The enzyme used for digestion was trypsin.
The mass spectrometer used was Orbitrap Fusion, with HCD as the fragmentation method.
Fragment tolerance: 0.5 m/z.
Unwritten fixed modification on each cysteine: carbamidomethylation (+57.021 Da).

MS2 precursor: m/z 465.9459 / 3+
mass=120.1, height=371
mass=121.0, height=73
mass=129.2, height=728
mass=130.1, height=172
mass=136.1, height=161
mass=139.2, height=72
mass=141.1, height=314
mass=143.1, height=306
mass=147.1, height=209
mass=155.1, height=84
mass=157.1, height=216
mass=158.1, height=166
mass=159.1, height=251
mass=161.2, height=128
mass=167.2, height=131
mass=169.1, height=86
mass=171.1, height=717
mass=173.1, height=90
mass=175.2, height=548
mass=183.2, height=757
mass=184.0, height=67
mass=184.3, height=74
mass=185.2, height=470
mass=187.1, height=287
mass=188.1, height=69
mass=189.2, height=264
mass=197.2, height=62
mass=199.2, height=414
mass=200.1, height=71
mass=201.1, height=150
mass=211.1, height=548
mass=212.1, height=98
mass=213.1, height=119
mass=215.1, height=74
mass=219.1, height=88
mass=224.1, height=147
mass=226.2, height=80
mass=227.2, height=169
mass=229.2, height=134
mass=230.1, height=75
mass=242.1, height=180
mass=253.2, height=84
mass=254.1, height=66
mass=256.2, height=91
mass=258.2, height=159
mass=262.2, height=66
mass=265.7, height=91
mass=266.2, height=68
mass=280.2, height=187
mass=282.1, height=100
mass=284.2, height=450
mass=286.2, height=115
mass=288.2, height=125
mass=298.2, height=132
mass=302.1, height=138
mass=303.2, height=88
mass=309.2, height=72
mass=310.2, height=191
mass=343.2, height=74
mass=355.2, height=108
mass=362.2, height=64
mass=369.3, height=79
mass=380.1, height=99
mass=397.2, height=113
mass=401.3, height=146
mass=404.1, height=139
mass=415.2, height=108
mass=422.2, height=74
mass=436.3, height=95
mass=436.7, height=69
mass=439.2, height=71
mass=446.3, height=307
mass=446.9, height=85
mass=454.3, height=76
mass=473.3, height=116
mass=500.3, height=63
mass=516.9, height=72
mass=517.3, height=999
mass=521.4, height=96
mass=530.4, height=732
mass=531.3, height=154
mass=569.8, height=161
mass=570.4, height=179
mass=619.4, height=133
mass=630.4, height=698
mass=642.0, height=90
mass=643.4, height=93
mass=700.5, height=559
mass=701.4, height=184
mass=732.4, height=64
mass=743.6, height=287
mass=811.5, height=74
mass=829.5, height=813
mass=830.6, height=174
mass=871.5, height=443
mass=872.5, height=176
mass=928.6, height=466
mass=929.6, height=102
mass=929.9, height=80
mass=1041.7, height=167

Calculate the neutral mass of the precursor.
Multiplying (m/z − 1.00728) by 3 gives a neutral mass of 1394.816 Da.

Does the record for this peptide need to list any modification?
No, there is none to report.

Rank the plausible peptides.
LGSPLVEGLGGLKR
Est. probability: 99%

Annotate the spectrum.
ion	m/z
a2	143.1
y1-H2O	157.1
b2	171.1
y1	175.2
b3	258.2
y5^2	265.7
y2-NH3	286.2
y2	303.2
b4	355.2
y4	473.3
y10^2	521.4
y5	530.4
y5 13C	531.3
y13^2	642.0
y6	643.4
y7	700.5
y7 13C	701.4
y8-H2O	811.5
y8	829.5
y8 13C	830.6
y9	928.6
y9 13C	929.6
y10	1041.7

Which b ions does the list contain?
b2, b3 and b4.

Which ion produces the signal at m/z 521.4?
The peak at m/z 521.4 is assigned to y10^2, which represents the last 10 residues (LVEGLGGLKR), charge 2+.